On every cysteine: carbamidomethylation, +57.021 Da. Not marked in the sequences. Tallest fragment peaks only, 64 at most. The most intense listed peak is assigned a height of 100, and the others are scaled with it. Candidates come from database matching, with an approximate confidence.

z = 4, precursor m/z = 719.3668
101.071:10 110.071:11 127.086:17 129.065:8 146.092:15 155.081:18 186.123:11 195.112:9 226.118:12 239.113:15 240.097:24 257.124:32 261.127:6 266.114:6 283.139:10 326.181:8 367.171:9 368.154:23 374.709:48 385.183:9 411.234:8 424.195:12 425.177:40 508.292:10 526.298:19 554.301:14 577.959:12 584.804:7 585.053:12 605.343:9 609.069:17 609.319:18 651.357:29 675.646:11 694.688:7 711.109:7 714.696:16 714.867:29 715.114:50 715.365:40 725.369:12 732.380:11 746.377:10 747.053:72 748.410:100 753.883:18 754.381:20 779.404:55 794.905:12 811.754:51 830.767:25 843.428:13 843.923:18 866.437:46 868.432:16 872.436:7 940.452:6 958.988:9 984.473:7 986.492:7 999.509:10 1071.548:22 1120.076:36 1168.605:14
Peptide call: QQQGPPPPQGKPQGPPQQGGHPPPPQGR, almost certain
Modifications: none; Bonds covered: 14 of 27; Protein match: Salivary acidic proline-rich phosphoprotein 1/2 (PRH1, P02810); Protein positions: 80-107; Taxon: Homo sapiens; Precursor neutral mass: 2873.438 Da; Order not shown by the fragments: P8-Q9, G10-K11, P12-Q13, P15-Q18, G19-H21, P24-R28
Fragment matches: [(554.301, "y5"), (651.357, "y6"), (326.181, "y6++"), (748.410, "y7"), (374.709, "y7++"), (999.509, "y10"), (725.369, "y14++"), (753.883, "y15++"), (866.437, "y17++"), (577.959, "y17+++"), (958.988, "y19++"), (1071.548, "y21++"), (714.696, "y21+++"), (1120.076, "y22++"), (747.053, "y22+++"), (1168.605, "y23++"), (779.404, "y23+++"), (811.754, "y24+++"), (830.767, "y25+++"), (257.124, "b2"), (385.183, "b3"), (239.113, "b2-H2O"), (240.097, "b2-NH3"), (367.171, "b3-H2O"), (368.154, "b3-NH3"), (424.195, "b4-H2O"), (425.177, "b4-NH3"), (986.492, "b20-H2O++"), (101.071, "a1"), (714.867, "parent-H2O++++"), (715.114, "parent-NH3++++"), (127.086, "int. GP-CO"), (155.081, "int. GP"), (186.123, "int. GK"), (195.112, "int. PP"), (226.118, "int. PQ"), (283.139, "int. QGP"), (411.234, "int. PQGK"), (605.343, "int. PPPQGK"), (110.071, "imm. H"), (715.365, "parent-NH3++++ isotope"), (754.381, "y15++ isotope")]

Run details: organism=Homo sapiens. Fragmentation was done with HCD.